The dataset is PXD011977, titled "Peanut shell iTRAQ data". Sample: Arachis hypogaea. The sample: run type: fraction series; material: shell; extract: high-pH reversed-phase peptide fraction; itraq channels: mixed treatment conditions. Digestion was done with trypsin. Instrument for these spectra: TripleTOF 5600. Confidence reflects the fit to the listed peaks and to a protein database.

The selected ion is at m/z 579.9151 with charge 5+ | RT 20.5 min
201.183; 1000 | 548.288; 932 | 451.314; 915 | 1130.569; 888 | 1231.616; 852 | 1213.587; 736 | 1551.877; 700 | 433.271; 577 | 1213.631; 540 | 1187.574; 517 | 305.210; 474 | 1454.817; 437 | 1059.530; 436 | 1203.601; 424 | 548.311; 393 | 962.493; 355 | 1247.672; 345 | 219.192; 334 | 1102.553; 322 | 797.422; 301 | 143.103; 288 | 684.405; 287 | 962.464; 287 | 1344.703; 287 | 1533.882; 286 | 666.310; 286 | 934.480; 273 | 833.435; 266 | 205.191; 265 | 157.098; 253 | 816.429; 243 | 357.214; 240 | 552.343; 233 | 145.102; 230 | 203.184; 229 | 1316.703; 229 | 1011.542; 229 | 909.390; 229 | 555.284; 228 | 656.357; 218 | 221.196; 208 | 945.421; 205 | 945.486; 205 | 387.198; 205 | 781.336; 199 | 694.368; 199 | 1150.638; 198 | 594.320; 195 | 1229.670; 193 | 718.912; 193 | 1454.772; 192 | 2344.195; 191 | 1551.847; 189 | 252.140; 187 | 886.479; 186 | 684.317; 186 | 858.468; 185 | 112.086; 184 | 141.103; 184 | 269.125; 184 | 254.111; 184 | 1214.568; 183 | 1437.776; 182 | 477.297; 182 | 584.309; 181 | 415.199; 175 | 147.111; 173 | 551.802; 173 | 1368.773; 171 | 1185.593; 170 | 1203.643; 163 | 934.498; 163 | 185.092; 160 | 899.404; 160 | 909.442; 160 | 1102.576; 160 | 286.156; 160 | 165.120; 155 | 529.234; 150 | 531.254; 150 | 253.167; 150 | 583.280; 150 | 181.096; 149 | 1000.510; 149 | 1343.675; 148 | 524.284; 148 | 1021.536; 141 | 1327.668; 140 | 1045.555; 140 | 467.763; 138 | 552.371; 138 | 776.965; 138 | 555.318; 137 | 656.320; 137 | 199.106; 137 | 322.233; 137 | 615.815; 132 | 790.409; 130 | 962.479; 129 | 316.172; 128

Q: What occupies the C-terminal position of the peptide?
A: Lysine, written K.

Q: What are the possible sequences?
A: (itraq8)-QDEREPATLPSSLRPTFNTK(itraq8) (almost certain, 99%)

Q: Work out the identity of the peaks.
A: 548.288 -> b2 | 451.314 -> y1 | 1130.569 -> b7 | 1231.616 -> b8 | 1213.587 -> b8-H2O | 1551.877 -> y11 | 433.271 -> b1 | 305.210 -> tag ion | 1454.817 -> y10 | 1059.530 -> b6 | 684.405 -> y9^2+ | 1344.703 -> b9 | 1533.882 -> y11-H2O | 934.480 -> a5 | 833.435 -> b4 | 1316.703 -> a9 | 1150.638 -> y7-NH3 | 718.912 -> y10-H2O^2+ | 2344.195 -> b18 | 112.086 -> immonium R-NH3 | 1214.568 -> b8-NH3 | 1437.776 -> y10-NH3 | 934.498 -> b14-NH3^2+ | 1102.576 -> a7 | 1327.668 -> b9-NH3 | 552.371 -> y2 | 962.479 -> b5

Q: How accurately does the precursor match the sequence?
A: Theoretical m/z = 579.9215, thus error = -11.0 ppm.

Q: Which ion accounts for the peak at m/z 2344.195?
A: m/z 2344.195: b18, the first 18 residues (QDEREPATLPSSLRPTFN), charge 1+.